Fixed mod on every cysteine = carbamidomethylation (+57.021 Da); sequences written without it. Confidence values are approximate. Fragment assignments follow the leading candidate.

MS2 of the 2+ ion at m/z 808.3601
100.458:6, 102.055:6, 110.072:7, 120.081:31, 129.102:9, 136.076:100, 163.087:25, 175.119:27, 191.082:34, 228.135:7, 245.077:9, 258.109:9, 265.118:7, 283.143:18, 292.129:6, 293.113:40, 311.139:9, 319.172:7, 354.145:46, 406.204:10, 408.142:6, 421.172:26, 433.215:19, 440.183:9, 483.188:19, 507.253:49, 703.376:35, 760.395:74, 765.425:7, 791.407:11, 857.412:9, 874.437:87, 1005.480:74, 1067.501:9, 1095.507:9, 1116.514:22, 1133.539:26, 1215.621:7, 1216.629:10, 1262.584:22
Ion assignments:
102.055 → immonium E
120.081 → immonium F
136.076 → immonium Y
163.087 → a1
175.119 → y1
191.082 → b1
258.109 → int EQ
265.118 → int YE-CO
293.113 → int YE
319.172 → y3
354.145 → b2
406.204 → y4
421.172 → int YEQ
483.188 → b3
507.253 → y5
703.376 → y7
760.395 → y8
857.412 → y9-NH3
874.437 → y9
1005.480 → y10
1116.514 → y11-NH3
1133.539 → y11
1262.584 → y12
Interpretation: (+43.01)-FYEQMNGPVTSGSR
Confidence: 85%
Next best: other (confidence 15%)
Mods: carbamylation on the N-terminus | Precursor mass error: -2.5 ppm | Intensity explained: 83% | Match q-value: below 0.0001 | From protein: Elongation factor 1-delta (Eef1d, P57776) | Position in protein: 25-38 | Taxon: Mus musculus | Order not fixed by the main ion series: P8-V9, G12-S13

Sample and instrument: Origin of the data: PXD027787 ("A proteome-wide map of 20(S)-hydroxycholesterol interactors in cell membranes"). The specimen is from Mus musculus. Sample conditions: strain: NIH3T3; material: cell lysate; extract: biotinylated 20(S)-hydroxycholesterol probe pulldown. Enzyme: trypsin. Which fragmentation method? HCD.